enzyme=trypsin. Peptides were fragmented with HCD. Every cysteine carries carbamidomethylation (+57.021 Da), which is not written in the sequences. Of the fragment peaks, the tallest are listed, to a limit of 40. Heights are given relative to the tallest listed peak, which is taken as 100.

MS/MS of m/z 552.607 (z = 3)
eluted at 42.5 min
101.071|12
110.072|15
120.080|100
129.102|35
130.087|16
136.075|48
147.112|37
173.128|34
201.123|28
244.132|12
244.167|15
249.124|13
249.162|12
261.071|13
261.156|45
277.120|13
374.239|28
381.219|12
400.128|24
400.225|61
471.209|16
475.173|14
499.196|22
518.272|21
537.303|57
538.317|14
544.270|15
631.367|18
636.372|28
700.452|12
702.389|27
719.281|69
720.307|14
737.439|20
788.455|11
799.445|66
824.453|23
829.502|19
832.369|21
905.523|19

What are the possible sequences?
M[Oxidation]DHVYGLSTVYLNK
Certainty: confident, 99%
Runners-up: none found

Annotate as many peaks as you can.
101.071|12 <?>
110.072|15 <H immonium>
120.080|100 <?>
129.102|35 <y(1)-H2O>
130.087|16 <y(1)-NH3>
136.075|48 <Y immonium>
147.112|37 <y(1)>
173.128|34 <int(LS-CO)>
201.123|28 <int(LS)>
244.132|12 <y(2)-NH3>
244.167|15 <?>
249.124|13 <?>
249.162|12 <?>
261.071|13 <?>
261.156|45 <y(2)>
277.120|13 <?>
374.239|28 <y(3)>
381.219|12 <?>
400.128|24 <b(3)>
400.225|61 <?>
471.209|16 <?>
475.173|14 <?>
499.196|22 <b(4)>
518.272|21 <?>
537.303|57 <y(4)>
538.317|14 <?>
544.270|15 <?>
631.367|18 <?>
636.372|28 <y(5)>
700.452|12 <?>
702.389|27 <?>
719.281|69 <b(6)>
720.307|14 <?>
737.439|20 <?>
788.455|11 <?>
799.445|66 <?>
824.453|23 <y(7)>
829.502|19 <?>
832.369|21 <b(7)>
905.523|19 <?>

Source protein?
Microtubule-actin cross-linking factor 1, isoforms 1/2/3/4/5 (MACF1, Q9UPN3), residues 1142 to 1155.

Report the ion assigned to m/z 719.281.
m/z 719.281: b(6), the first 6 residues (MDHVYG), charge 1+.

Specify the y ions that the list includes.
y1, y2, y3, y4, y5 and y7.

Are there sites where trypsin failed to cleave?
Zero missed sites.